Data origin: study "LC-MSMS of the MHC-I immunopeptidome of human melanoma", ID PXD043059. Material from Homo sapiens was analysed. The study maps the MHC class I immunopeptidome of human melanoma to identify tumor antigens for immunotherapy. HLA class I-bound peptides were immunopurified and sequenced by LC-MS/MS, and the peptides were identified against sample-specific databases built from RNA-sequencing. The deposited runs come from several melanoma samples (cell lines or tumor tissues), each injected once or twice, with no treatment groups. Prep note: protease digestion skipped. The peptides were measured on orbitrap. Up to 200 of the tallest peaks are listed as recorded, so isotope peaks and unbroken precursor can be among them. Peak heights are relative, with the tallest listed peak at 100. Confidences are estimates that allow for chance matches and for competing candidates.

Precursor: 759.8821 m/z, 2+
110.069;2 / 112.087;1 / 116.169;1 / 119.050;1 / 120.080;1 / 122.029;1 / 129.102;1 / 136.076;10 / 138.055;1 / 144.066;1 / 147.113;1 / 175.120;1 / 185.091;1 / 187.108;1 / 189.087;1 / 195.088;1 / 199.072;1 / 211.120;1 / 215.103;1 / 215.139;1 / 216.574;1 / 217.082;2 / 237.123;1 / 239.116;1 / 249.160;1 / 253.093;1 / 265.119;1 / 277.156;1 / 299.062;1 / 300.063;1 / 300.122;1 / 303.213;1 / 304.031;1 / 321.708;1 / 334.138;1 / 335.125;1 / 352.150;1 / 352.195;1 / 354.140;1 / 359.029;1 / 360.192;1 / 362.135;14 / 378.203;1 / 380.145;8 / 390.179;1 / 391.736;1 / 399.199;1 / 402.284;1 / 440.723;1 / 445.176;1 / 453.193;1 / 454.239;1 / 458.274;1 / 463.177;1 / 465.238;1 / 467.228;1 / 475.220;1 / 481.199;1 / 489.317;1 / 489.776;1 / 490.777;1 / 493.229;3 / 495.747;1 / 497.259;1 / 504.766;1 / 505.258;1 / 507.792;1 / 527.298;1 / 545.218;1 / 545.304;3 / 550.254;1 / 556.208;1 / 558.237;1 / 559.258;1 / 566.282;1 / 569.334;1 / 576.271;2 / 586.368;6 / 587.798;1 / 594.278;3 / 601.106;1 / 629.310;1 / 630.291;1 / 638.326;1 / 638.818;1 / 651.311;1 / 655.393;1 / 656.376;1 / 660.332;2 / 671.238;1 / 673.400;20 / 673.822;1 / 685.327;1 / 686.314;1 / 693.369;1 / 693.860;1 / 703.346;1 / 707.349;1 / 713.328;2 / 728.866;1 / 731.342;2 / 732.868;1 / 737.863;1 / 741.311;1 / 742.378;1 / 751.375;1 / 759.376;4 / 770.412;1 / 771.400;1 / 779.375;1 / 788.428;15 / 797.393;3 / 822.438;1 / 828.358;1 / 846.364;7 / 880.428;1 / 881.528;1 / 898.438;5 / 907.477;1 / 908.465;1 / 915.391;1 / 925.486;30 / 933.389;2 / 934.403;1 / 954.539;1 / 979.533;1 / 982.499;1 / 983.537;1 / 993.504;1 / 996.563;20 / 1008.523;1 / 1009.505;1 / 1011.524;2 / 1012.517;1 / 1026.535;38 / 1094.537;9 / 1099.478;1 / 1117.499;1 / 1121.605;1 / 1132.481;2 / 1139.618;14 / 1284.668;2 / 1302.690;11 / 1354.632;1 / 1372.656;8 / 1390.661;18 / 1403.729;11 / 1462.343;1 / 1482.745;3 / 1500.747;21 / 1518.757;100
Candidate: DTYLTHDSPSVRK, probability 0.99
PTMs: none
Formula: C65H103N19O23
Calculated monoisotopic mass: 1517.7474 Da
Matched intensity: 74%
Bonds covered: 12 of 12
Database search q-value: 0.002
Protein: U1 small nuclear ribonucleoprotein C (SNRPC, P09234)
Precursor neutral mass: 1517.750 Da
Peak labels: 147.11 [y1 +K], 303.21 [y2 +R], 402.28 [y3 +V], 489.32 [y4 +S], 586.37 [y5 +P], 673.40 [y6 +S], 788.43 [y7 +D], 925.49 [y8 +H], 1026.54 [y9 +T], 1139.62 [y10 +L], 1302.69 [y11 +Y], 1403.73 [y12 +T], 217.08 [b2 +DT], 380.15 [b3 +Y], 493.23 [b4 +L], 594.28 [b5 +T], 731.34 [b6 +H], 846.36 [b7 +D], 933.39 [b8 +S], 1372.66 [b12], 129.10 [y1-H2O], 655.39 [y6-H2O], 656.38 [y6-NH3], 770.41 [y7-H2O], 771.40 [y7-NH3], 907.48 [y8-H2O], 908.47 [y8-NH3], 454.24 [y8-H2O(2+)], 1008.52 [y9-H2O], 1009.51 [y9-NH3], 504.77 [y9-H2O(2+)], 505.26 [y9-NH3(2+)], 1121.61 [y10-H2O], 1284.67 [y11-H2O], 693.37 [y12-H2O(2+)], 693.86 [y12-NH3(2+)], 199.07 [b2-H2O], 362.14 [b3-H2O], 475.22 [b4-H2O], 576.27 [b5-H2O], 713.33 [b6-H2O], 828.36 [b7-H2O], 915.39 [b8-H2O], 1099.48 [b10-H2O], 1354.63 [b12-H2O], 189.09 [a2], 352.15 [a3], 465.24 [a4], 566.28 [a5], 703.35 [a6], 751.38 [precursor-NH3(2+)], 1518.76 [precursor], 185.09 [SP internal], 187.11 [SV internal], 211.12 [TH-CO internal], 215.14 [LT internal], 237.12 [TY-CO internal], 239.12 [TH internal], 249.16 [YL-CO internal], 253.09 [HD internal], 265.12 [TY internal], 277.16 [YL internal], 300.12 [DSP internal], 354.14 [THD internal], 360.19 [TYL-H2O internal], 378.20 [TYL internal], 467.23 [LTHD internal], 112.09 [Imm-R-NH3], 136.08 [Imm-Y]